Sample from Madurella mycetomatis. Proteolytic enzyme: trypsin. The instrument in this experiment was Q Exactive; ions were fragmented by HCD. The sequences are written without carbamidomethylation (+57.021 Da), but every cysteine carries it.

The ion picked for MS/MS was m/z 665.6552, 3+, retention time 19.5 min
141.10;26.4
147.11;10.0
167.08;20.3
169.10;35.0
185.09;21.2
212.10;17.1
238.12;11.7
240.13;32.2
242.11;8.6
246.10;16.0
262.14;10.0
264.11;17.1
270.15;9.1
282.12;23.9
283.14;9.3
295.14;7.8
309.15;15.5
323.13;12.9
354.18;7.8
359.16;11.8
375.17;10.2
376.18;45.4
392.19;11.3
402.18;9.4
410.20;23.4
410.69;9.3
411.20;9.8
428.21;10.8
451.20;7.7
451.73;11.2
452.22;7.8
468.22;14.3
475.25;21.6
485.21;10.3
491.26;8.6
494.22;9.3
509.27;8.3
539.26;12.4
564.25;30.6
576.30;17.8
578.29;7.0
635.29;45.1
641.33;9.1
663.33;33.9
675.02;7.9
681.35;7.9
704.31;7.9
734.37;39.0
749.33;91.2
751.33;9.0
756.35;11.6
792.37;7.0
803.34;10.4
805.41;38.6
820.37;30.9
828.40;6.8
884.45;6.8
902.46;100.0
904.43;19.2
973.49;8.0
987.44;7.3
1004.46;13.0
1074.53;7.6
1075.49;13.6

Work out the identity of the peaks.
internal AP-CO at 141.10 | y1 at 147.11 | internal AP at 169.10 | internal PN at 212.10 | internal APA at 240.13 | y2 at 262.14 | b3-H2O at 264.11 | internal TAP at 270.15 | b3 at 282.12 | internal PNA at 283.14 | internal PNAA at 354.18 | y3-NH3 at 359.16 | b8++ at 375.17 | y3 at 376.18 | b9-NH3++ at 402.18 | b9++ at 410.69 | internal PAAST at 428.21 | y9++ at 451.73 | internal PNAAN at 468.22 | y4 at 475.25 | internal PNAANA at 539.26 | b6 at 564.25 | y5 at 576.30 | b7 at 635.29 | y6 at 663.33 | y7 at 734.37 | b8 at 749.33 | a9 at 792.37 | b9-NH3 at 803.34 | y8 at 805.41 | b9 at 820.37 | y9-H2O at 884.45 | y9 at 902.46 | y10 at 973.49 | b11-H2O at 1004.46 | y11 at 1074.53 | b12-H2O at 1075.49

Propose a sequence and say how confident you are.
GSHPNAANATTAPAASTVNDK (prob. 0.99)

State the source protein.
La-related protein 1A (MMYC01_204359, A0A175W735), residues 360 to 380.

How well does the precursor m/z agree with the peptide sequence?
The calculated m/z is 665.6557, so the error is -0.8 ppm.

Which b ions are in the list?
b3, b6, b7, b8 and b9.